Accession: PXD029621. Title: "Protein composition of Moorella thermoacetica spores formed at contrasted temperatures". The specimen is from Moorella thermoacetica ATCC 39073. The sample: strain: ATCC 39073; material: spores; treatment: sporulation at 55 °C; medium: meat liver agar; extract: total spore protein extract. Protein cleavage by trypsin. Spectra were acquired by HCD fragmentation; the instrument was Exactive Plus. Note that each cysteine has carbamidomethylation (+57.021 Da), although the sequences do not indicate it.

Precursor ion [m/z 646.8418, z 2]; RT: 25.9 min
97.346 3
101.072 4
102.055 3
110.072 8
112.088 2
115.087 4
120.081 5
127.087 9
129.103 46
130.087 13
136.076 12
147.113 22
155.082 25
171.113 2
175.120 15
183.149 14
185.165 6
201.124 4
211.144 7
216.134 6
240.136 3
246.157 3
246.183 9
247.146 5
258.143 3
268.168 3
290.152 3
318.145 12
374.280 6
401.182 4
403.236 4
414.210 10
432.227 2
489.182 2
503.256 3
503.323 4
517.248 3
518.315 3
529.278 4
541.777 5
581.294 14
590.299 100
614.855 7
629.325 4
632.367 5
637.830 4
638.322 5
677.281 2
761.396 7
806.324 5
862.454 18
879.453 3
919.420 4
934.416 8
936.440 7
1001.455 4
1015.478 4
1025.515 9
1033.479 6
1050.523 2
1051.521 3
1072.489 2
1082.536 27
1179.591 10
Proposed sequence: IPGYTEEEKVK
Probability: 99%
Next best: none found
Chemical formula: C58H93N13O20
Share of listed intensity explained: 71%
Backbone bonds with an ion: 10 of 10
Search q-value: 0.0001
Peaks accounted for:
97.346 3 ?
101.072 4 ?
102.055 3 imm E
110.072 8 ?
112.088 2 ?
115.087 4 ?
120.081 5 ?
127.087 9 internal PG-CO
129.103 46 y_1-H2O
130.087 13 y_1-NH3
136.076 12 imm Y
147.113 22 y_1
155.082 25 internal PG
171.113 2 ?
175.120 15 ?
183.149 14 a_2
185.165 6 ?
201.124 4 ?
211.144 7 b_2
216.134 6 ?
240.136 3 ?
246.157 3 ?
246.183 9 y_2
247.146 5 ?
258.143 3 ?
268.168 3 b_3
290.152 3 ?
318.145 12 internal PGY
374.280 6 y_3
401.182 4 ?
403.236 4 ?
414.210 10 ?
432.227 2 ?
489.182 2 internal TEEE
503.256 3 ?
503.323 4 y_4
517.248 3 ?
518.315 3 ?
529.278 4 ?
541.777 5 y_9 2+
581.294 14 y_10-H2O 2+
590.299 100 y_10 2+
614.855 7 ?
629.325 4 ?
632.367 5 y_5
637.830 4 prec-H2O 2+
638.322 5 prec-NH3 2+
677.281 2 internal PGYTEE
761.396 7 y_6
806.324 5 ?
862.454 18 y_7
879.453 3 ?
919.420 4 b_8
934.416 8 ?
936.440 7 ?
1001.455 4 ?
1015.478 4 ?
1025.515 9 y_8
1033.479 6 ?
1050.523 2 ?
1051.521 3 ?
1072.489 2 ?
1082.536 27 y_9
1179.591 10 y_10